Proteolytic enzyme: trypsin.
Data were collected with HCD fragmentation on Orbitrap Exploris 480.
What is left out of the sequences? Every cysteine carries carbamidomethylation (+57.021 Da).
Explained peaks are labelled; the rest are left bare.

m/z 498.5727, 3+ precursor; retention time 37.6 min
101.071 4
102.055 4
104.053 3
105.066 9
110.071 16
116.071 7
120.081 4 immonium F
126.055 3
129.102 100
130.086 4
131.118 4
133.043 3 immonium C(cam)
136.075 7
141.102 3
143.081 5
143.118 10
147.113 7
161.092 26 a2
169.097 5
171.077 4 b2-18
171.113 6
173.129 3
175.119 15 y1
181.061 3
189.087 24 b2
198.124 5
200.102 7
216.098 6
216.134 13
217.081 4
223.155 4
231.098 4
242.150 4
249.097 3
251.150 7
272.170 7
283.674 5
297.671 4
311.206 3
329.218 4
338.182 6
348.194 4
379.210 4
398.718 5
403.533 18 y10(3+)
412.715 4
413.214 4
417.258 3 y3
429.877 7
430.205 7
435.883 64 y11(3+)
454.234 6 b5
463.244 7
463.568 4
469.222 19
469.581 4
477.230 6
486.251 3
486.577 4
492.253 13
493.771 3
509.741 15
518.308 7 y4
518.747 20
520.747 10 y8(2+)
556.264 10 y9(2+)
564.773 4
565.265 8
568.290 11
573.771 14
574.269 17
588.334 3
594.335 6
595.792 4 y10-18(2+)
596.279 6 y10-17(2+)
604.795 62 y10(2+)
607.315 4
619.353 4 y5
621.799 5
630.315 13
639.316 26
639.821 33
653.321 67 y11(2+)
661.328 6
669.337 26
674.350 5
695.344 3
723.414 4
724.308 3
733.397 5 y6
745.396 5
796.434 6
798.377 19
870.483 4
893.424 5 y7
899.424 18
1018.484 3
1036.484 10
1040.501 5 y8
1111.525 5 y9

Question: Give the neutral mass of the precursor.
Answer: Using (m/z − 1.00728) × 3, the mass is 1492.696 Da.

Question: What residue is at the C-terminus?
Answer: Arginine, symbol R.

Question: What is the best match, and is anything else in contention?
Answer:
- TSPPAFCNTTNKR, probability 0.90
Looks chimeric with: SKIQHTETVMYR, 3+, precursor 498.26. Ions: b2 216.134, b3 329.218, y2 338.182, y3 469.222, y4 568.290, b5 594.335, y5 669.337, y6 798.377, y7 899.424, y8 1036.484